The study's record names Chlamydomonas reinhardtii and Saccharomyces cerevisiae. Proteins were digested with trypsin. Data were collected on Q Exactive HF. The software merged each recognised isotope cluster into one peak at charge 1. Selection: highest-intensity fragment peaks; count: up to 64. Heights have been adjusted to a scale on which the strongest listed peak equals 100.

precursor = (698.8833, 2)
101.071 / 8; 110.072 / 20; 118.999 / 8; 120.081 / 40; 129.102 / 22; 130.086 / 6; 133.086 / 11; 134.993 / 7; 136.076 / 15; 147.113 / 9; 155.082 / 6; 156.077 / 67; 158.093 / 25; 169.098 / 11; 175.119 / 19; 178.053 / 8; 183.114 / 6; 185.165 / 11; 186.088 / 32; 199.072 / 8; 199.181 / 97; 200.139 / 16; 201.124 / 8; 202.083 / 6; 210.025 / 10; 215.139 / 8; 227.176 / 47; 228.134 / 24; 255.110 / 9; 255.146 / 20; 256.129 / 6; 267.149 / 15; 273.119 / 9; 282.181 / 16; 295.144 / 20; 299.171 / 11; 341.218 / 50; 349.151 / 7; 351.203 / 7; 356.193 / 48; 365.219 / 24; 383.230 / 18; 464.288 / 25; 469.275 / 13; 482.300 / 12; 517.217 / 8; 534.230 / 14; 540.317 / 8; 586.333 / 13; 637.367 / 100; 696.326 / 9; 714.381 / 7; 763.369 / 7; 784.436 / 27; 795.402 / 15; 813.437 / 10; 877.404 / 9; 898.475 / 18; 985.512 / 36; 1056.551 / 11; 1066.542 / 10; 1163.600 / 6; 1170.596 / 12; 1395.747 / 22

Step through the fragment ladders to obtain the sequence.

The precursor ion at m/z 698.8833 carries charge 2+, so its neutral mass is 1395.752 Da.

Stepping through the y ions from the C-terminus, beginning from water plus a proton (19.018):
y1 156.077: +137.059 = H
y2 255.146: +99.069 = V
y3 356.193: +101.047 = T
y4 469.275: +113.082 = L/I
y5 540.317: +71.042 = A
y6 637.367: +97.050 = P
y7 784.436: +147.069 = F
y8 898.475: +114.039 = N
y9 985.512: +87.037 = S
y10 1056.551: +71.039 = A
y11 1170.596: +114.045 = N
MH+ - last y ion: 226.16 = maybe L/I + L/I

b series, N-terminal end first, starting from the mass of a proton (1.007):
b2 227.176: +226.169 = maybe L/I + L/I
b3 341.218: +114.042 = N

Sequence with mass gaps: {226.169}NASNFPALTVH. Mass does not tell L from I, so L stands for either.

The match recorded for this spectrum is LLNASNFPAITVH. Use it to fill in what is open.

226.169 = LL (calculated 226.168)
The whole peptide comes to 1395.751 Da, against 1395.752 measured.

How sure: 0.99
Annotated peaks: 156.08: y1, 255.15: y2, 356.19: y3, 469.28: y4, 540.32: y5, 637.37: y6, 784.44: y7, 898.48: y8, 985.51: y9, 1056.55: y10, 1170.60: y11, 227.18: b2, 341.22: b3, 199.18: a2, 158.09: NA-28 internal, 169.10: PA internal, 183.11: TV-18 internal, 186.09: NA internal, 200.14: LN-28 internal, 201.12: TV internal, 202.08: SN internal, 215.14: IT internal, 228.13: LN internal, 255.11: NAS-18 internal, 273.12: NAS internal, 282.18: PAI internal, 299.17: LNA internal, 349.15: SNF internal, 383.23: PAIT internal, 482.30: PAITV internal, 110.07: imm. H, 120.08: imm. F